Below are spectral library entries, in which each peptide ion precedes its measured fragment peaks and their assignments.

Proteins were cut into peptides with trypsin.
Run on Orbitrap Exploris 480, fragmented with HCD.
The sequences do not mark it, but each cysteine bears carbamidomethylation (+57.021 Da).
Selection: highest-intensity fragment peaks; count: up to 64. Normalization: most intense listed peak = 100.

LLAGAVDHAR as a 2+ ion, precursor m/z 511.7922
101.071[9]
102.055[9]
104.053[16]
110.071[12] "immonium H"
120.081[5]
129.102[32]
130.086[8]
136.076[11]
143.118[7]
147.112[20]
157.133[42]
175.119[27] "y1"
180.102[6]
185.128[27]
185.164[17]
187.144[7]
197.128[17]
199.180[63] "a2"
215.139[31]
227.175[38] "b2"
240.133[6]
338.206[6]
363.193[10]
375.199[8]
383.214[15] "y3"
388.180[8]
396.191[6]
398.705[18] "y8++"
420.179[9]
451.225[5]
455.243[10] "y9++"
462.263[8]
479.250[9]
498.240[12] "y4"
515.257[9]
556.777[6]
564.807[5]
588.770[12]
590.324[7]
597.309[16] "y5"
613.323[17]
613.814[5]
644.310[11]
645.315[14]
661.363[16]
668.351[6] "y6"
682.391[5]
692.310[27]
708.308[31]
724.400[5]
725.368[39] "y7"
745.356[8]
764.394[8]
775.349[21]
776.406[10]
796.404[100] "y8"
808.402[9]
810.439[6]
811.391[9]
839.347[43]
847.485[5]
875.476[7]
893.435[6]
909.474[10]
ID confidence: 0.99

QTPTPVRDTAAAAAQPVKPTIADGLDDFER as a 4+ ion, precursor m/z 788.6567
101.071[32] "a1"
129.102[72]
140.070[28]
169.134[16] "PV-CO internal"
171.113[17] "GL internal"
175.119[15] "y1"
184.108[36]
185.092[62]
197.128[19] "PV internal"
199.107[18] "TP internal"
200.103[16] "AQ internal"
202.118[55] "a2"
212.102[54] "b2-H2O"
213.085[18] "b2-NH3"
230.113[74] "b2"
325.224[31] "PVK internal"
451.230[18] "y3"
516.758[14]
525.764[13] "b10-NH3++"
526.275[17]
561.284[29] "b11-NH3++"
566.255[22] "y4"
596.310[13] "b12-H2O++"
596.801[28] "b12-NH3++"
605.314[12] "b12++"
625.826[14]
631.828[17] "b13-H2O++"
632.327[29] "b13-NH3++"
667.344[10] "b14-H2O++"
667.841[11] "b14-NH3++"
674.821[19] "y12++"
676.353[12] "b14++"
681.280[47] "y5"
731.375[29] "b15-H2O++"
738.869[29] "y13++"
756.871[13]
757.427[12]
779.899[13] "b16-H2O++"
780.397[14] "b16-NH3++"
784.152[11] "parent-H2O++++"
784.408[19] "parent-H2O++++ isotope"
784.653[15] "parent-H2O++++ 2nd isotope"
784.899[12] "parent-H2O++++ 3rd isotope"
794.365[11] "y6"
829.427[12] "b17-H2O++"
836.928[95] "y15++"
851.385[49] "y7"
891.954[15] "y16-H2O++"
892.449[34] "y16-NH3++"
908.803[10] "y26+++"
936.479[25] "y17++"
966.413[36] "y8"
972.002[16] "y18++"
974.838[79] "y28+++"
1007.522[12] "y19++"
1037.445[29] "y9"
1050.521[21] "b10-NH3"
1121.557[21] "b11-NH3"
1122.571[24] "b11-NH3 isotope"
1192.600[16] "b12-NH3"
1250.646[23]
1348.635[100] "y12"
1351.667[15]
1462.726[13] "b15-NH3"
ID confidence: 0.99